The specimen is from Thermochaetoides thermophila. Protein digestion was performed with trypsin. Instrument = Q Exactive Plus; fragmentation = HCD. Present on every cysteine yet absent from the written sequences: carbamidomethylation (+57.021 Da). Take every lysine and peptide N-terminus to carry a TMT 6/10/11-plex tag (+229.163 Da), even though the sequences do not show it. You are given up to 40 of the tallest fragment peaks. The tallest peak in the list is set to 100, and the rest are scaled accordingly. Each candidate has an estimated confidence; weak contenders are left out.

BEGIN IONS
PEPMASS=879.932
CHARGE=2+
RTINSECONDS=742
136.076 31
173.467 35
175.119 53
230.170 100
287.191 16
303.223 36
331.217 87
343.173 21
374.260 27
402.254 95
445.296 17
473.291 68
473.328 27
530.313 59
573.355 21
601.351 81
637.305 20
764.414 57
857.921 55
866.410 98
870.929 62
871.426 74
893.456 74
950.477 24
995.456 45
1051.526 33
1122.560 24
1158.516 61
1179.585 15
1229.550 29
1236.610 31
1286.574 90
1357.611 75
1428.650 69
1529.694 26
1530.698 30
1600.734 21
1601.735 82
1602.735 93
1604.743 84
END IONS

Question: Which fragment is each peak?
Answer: 230.17 -> cleaved tag | 866.41 -> y9 | 402.25 -> b2 | 1286.57 -> y13 | 331.22 -> b1 | 601.35 -> b5 | 1357.61 -> y14 | 871.43 -> precursor-NH3^2+ | 893.46 -> b7 | 1428.65 -> y15 | 473.29 -> b3 | 870.93 -> precursor-H2O^2+ | 1158.52 -> y11 | 530.31 -> b4 | 764.41 -> b6 | 175.12 -> y1 | 995.46 -> y10 | 303.22 -> a1 | 1051.53 -> b9 | 136.08 -> imm. Y | 1236.61 -> b12 | 1229.55 -> y12 | 374.26 -> a2 | 1122.56 -> b10 | 950.48 -> b8 | 573.36 -> a5 | 343.17 -> y3-NH3 | 637.31 -> y6 | 445.30 -> a3 | 1179.59 -> b11

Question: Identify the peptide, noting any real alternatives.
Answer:
* TAAGAYEGTAGGYNAR 99%